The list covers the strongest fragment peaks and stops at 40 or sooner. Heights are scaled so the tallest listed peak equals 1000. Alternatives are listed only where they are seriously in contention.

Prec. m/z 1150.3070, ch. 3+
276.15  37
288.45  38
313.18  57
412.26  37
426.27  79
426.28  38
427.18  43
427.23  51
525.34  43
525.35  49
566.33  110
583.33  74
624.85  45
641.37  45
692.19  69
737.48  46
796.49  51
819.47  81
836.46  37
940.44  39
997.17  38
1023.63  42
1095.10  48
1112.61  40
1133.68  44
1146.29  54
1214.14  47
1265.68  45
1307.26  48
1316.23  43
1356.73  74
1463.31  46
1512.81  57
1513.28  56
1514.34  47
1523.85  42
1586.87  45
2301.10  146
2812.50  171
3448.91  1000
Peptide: LQALVIVNATGLATGKEIFDFSTQIIDSVKEK - 60%
Fragment matches: 276.15 -> y2, 1356.73 -> y25 2+, 1112.61 -> y31 3+, 313.18 -> b3, 426.27 -> b4, 525.34 -> b5, 737.48 -> b7, 1023.63 -> b10, 1316.23 -> b25 2+, 1514.34 -> b29-H2O 2+

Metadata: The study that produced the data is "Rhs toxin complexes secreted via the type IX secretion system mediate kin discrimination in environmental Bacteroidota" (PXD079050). organism=Chryseobacterium nematophagum. Peptides were generated by digestion with trypsin. For these measurements the instrument was timsTOF HT.